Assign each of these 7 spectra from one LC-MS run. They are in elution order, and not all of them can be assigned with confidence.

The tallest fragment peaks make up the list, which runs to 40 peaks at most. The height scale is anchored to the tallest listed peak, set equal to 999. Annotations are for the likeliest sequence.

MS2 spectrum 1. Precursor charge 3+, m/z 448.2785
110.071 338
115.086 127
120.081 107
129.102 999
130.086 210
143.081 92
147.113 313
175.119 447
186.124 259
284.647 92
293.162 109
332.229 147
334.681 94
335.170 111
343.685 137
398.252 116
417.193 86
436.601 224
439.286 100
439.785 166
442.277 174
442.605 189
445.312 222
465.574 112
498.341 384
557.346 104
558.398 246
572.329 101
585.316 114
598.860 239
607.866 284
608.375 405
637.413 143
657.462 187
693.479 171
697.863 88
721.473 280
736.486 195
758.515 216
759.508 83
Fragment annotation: [(147.113, "y1 +K"), (332.229, "y3 +GK"), (445.312, "y4 +L"), (558.398, "y5 +I"), (657.462, "y6 +V"), (758.515, "y7 +T"), (557.346, "y10^2 +AFH"), (607.866, "y11^2 +T"), (585.316, "b5"), (293.162, "b5^2"), (343.685, "b6^2 +T"), (598.860, "b11^2"), (129.102, "y1-H2O"), (130.086, "y1-NH3"), (439.286, "y8-H2O^2"), (284.647, "b5-NH3^2"), (334.681, "b6-H2O^2"), (335.170, "b6-NH3^2"), (442.277, "parent-H2O^3"), (442.605, "parent-NH3^3"), (186.124, "GK internal"), (110.071, "imm H"), (120.081, "imm F")]
Potential peptides:
1. KTAFHTVILGKK, 99%
Share of listed intensity explained: 61%; Backbone bonds with an ion: 8 of 11; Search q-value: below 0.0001; Neutral mass: 1341.814 Da

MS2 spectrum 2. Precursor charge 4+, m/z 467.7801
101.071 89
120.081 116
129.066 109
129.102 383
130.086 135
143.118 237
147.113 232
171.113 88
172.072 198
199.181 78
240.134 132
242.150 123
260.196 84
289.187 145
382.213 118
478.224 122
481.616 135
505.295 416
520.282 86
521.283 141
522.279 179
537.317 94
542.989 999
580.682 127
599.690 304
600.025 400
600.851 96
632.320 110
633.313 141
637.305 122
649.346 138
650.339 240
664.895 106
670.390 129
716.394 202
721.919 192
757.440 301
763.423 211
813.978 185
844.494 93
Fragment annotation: [(147.113, "y1 +K"), (289.187, "y3 +AA"), (716.394, "y7"), (844.494, "y8 +K"), (600.851, "y11^2 +DKI"), (664.895, "y12^2 +K"), (721.919, "y13^2 +N"), (481.616, "y13^3"), (757.440, "y14^2 +A"), (505.295, "y14^3"), (813.978, "y15^2 +L"), (542.989, "y15^3"), (580.682, "y16^3 +I"), (599.690, "y17^3 +G"), (129.066, "b2 +AG"), (242.150, "b3 +I"), (129.102, "y1-H2O"), (130.086, "y1-NH3"), (101.071, "a2"), (143.118, "GI-CO internal"), (171.113, "GI internal"), (600.025, "y17^3 iso1")]
Potential peptides:
1. AGILANKDKIKAQIDAAK, 99%
Share of listed intensity explained: 68%; Backbone bonds with an ion: 11 of 17; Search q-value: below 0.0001; Neutral mass: 1867.091 Da

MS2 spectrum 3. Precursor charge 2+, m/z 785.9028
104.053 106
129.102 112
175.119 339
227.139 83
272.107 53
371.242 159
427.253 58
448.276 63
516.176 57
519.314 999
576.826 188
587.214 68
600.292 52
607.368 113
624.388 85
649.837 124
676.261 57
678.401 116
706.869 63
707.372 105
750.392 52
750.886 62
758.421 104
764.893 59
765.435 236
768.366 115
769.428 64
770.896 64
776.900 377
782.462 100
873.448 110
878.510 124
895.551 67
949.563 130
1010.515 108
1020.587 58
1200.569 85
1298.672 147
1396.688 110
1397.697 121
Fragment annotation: [(175.119, "y1 +R"), (371.242, "y3 +PV"), (624.388, "y5 +PR"), (782.462, "y7 +SA"), (895.551, "y8 +L"), (448.276, "y8^2"), (519.314, "y10^2 +AA"), (576.826, "y11^2 +D"), (706.869, "y13^2 +ME"), (750.392, "y14^2 +S"), (676.261, "b7"), (1200.569, "b12"), (1396.688, "b14 +PV"), (607.368, "y5-NH3"), (678.401, "y6-NH3"), (765.435, "y7-NH3"), (878.510, "y8-NH3"), (949.563, "y9-NH3"), (1020.587, "y10-NH3"), (272.107, "b3-H2O"), (516.176, "b5-H2O"), (587.214, "b6-H2O"), (776.900, "parent-H2O^2"), (104.053, "imm M"), (707.372, "y13^2 iso1"), (1397.697, "b14 iso1")]
Potential peptides:
1. ASMEDAALSAPRPVR, 99%
Share of listed intensity explained: 76%; Backbone bonds with an ion: 9 of 14; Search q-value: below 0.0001; Neutral mass: 1569.791 Da

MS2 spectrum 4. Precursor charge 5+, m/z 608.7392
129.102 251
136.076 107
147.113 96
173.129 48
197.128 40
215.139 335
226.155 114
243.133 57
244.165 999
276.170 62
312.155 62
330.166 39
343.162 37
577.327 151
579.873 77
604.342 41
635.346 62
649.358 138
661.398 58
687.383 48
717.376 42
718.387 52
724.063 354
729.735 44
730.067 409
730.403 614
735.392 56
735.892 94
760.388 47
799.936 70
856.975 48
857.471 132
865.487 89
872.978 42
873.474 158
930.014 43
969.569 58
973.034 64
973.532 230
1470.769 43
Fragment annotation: [(147.113, "y1 +K"), (969.569, "y8"), (635.346, "y11^2 +GQD"), (760.388, "y13^2 +SY"), (579.873, "b11^2"), (661.398, "b12^2 +Y"), (129.102, "y1-H2O"), (136.076, "imm Y")]
Potential peptides:
1. HKAPIKLITGVYAQSYGQDPLVEEVRK, 60%
Neutral mass: 3038.660 Da

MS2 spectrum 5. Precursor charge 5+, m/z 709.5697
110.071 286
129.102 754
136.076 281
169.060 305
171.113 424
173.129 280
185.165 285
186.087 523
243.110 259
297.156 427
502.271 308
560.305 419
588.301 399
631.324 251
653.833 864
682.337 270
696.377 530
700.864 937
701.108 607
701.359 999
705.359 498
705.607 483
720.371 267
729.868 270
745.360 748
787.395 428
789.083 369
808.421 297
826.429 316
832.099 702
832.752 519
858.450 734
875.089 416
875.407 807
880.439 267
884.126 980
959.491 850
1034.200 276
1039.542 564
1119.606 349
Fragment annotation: [(502.271, "y4"), (631.324, "y5 +E"), (745.360, "y6 +N"), (858.450, "y7 +I"), (959.491, "y8 +T"), (1039.542, "y28^3"), (171.113, "b2 +IG"), (653.833, "y11-NH3^2"), (297.156, "b4-H2O"), (110.071, "imm H")]
Potential peptides:
1. IGGSIGTVTLHNDIVDSQKVADHNITINEAQQR, 60%
Neutral mass: 3542.812 Da

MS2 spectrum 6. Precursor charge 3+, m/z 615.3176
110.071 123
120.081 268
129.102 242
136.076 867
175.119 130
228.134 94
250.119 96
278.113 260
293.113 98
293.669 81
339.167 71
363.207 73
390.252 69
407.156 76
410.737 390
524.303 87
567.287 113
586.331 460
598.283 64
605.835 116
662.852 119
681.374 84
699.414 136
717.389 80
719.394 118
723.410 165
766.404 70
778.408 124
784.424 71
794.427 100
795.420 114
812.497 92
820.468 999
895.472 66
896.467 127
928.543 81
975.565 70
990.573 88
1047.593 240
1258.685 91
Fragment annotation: [(175.119, "y1 +R"), (723.410, "y6"), (820.468, "y7 +P"), (410.737, "y7^2"), (990.573, "y9 +GL"), (1047.593, "y10 +G"), (524.303, "y10^2"), (605.835, "y11^2 +Y"), (662.852, "y12^2 +N"), (719.394, "y13^2 +L"), (278.113, "b3 +GGY"), (407.156, "b4 +E"), (250.119, "a3"), (228.134, "LN internal"), (293.113, "YE internal"), (136.076, "imm Y")]
Potential peptides:
1. GGYELNYGGLPGYLSKR, 99%
Share of listed intensity explained: 58%; Backbone bonds with an ion: 9 of 16; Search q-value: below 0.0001; Neutral mass: 1842.931 Da

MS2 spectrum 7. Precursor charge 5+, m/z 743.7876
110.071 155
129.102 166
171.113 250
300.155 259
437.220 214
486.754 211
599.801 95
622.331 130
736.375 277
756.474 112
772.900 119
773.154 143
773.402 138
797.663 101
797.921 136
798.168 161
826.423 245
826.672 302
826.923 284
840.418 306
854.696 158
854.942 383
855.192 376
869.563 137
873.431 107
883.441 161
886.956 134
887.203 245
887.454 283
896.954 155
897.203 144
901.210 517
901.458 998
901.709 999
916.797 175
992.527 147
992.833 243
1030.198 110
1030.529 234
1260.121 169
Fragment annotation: [(622.331, "y5"), (736.375, "y6 +N"), (873.431, "y7 +H"), (437.220, "y7^2"), (486.754, "y8^2 +V"), (599.801, "y10^2 +PE"), (1260.121, "y20^2"), (840.418, "y20^3"), (916.797, "y22^3 +TK"), (1030.198, "y25^3 +LNI"), (171.113, "b2 +IG"), (300.155, "b3 +E"), (110.071, "imm H"), (1030.529, "y25^3 iso1")]
Potential peptides:
1. IGELDVLNITKPELWHERMEIPEVHNGYINR, 90%
Share of listed intensity explained: 28%; Backbone bonds with an ion: 10 of 30; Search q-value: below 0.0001; Neutral mass: 3713.902 Da

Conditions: The sample comes from Akkermansia muciniphila ATCC BAA-835. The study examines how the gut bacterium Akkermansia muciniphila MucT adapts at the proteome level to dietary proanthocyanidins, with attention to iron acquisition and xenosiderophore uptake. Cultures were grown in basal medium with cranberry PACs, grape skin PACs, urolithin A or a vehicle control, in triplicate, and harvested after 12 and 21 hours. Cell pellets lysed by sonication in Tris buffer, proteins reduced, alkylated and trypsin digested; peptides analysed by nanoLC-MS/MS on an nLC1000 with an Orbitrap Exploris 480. Sample details: strain: MucT (ATCC BAA-835); material: cells; medium: basal medium; treatment: vehicle control; time: 12 h. Cleaved with trypsin. Instrument used: Orbitrap Exploris 480. Fragmentation used: HCD.